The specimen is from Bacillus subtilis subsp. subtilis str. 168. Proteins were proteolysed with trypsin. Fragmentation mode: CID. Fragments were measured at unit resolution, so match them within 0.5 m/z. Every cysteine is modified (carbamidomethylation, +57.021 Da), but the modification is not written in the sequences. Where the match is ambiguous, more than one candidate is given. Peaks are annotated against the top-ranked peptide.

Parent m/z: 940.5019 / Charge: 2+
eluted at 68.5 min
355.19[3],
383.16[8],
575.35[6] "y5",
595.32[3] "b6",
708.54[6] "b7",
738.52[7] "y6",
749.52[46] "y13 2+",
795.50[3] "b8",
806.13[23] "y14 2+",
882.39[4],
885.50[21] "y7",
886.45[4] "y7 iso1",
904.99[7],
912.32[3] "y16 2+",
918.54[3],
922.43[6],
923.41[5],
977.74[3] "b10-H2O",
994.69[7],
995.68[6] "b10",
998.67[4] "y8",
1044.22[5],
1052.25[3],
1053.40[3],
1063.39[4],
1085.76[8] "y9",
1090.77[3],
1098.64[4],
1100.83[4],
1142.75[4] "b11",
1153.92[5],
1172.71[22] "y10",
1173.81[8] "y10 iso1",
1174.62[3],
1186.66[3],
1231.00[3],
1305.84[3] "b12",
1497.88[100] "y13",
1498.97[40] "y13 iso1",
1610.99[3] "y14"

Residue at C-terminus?
Residue: arginine (R).

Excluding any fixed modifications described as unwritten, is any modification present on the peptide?
Nope.

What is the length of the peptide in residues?
Peptide length = 17 residues.

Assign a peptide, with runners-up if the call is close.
{"GVIIPDISSIFYSELAR": "near certain"}

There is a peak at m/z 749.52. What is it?
The ion y13 2+ gives the peak at m/z 749.52; it corresponds to the last 13 residues (PDISSIFYSELAR), charge 2+.

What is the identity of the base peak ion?
m/z 1497.88 is due to y13, that is, the last 13 residues (PDISSIFYSELAR), charge 1+.